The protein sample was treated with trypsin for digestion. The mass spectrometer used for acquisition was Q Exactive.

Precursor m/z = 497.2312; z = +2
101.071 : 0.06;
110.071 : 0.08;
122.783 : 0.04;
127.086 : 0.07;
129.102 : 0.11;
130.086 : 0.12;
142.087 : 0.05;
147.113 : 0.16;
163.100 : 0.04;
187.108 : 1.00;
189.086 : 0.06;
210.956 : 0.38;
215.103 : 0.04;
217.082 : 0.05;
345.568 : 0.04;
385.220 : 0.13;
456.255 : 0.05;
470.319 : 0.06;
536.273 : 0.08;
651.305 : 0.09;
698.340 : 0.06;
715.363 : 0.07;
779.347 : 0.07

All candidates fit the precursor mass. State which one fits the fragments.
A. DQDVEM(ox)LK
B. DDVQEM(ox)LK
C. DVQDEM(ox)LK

Which one? C, DVQDEM(ox)LK.

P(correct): 0.99
Annotation:
Imm-Q	101.07
y1-H2O	129.10
y1-NH3	130.09
y1	147.11
a2	187.11
b2	215.10
y4	536.27
y5	651.31
y6-CH4SO	715.36
y6	779.35